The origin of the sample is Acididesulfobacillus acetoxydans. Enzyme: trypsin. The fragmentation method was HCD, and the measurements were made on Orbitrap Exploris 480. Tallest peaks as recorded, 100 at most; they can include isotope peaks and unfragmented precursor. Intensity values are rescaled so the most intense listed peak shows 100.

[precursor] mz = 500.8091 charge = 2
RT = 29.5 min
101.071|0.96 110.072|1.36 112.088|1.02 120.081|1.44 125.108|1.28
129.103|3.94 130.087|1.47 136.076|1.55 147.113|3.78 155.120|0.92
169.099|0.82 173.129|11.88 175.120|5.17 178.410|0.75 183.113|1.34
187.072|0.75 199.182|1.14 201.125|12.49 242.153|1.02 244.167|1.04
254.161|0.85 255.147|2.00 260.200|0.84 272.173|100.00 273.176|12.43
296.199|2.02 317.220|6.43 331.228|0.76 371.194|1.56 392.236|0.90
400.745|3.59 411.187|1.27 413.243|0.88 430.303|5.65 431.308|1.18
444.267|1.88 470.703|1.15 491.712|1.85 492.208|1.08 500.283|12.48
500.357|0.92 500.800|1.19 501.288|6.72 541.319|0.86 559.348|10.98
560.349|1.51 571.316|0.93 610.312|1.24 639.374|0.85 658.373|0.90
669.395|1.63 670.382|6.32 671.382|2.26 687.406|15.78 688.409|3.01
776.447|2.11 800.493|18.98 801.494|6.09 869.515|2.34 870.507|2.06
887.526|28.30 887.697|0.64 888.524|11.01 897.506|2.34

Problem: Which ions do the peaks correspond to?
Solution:
m/z 887.53: y8+
m/z 800.49: y7+
m/z 687.41: y6+
m/z 201.13: b2+
m/z 173.13: a2+
m/z 888.52: y8+ iso1
m/z 559.35: y5+
m/z 317.22: y3+
m/z 670.38: y6-NH3+
m/z 801.49: y7+ iso1
m/z 430.30: y4+
m/z 129.10: y1-H2O+
m/z 147.11: y1+
m/z 400.75: y7++
m/z 688.41: y6+ iso1
m/z 869.52: y8-H2O+
m/z 671.38: y6-NH3+ iso1
m/z 296.20: b3-H2O+
m/z 444.27: y8++
m/z 669.40: y6-H2O+
m/z 371.19: LQE internal
m/z 560.35: y5+ iso1
m/z 130.09: y1-NH3+
m/z 183.11: b2-H2O+
m/z 431.31: y4+ iso1
m/z 242.15: LQ internal
m/z 101.07: imm(Q)
m/z 571.32: b5+
m/z 392.24: y7-NH3++
m/z 413.24: ELGL internal
m/z 260.20: y2+

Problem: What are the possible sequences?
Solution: LSLQELGLK
Match confidence: near certain

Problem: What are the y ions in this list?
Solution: y1, y2, y3, y4, y5, y6, y7 and y8.

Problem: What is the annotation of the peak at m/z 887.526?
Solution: It is y8+ at m/z 887.526: the last 8 residues (SLQELGLK), charge 1+.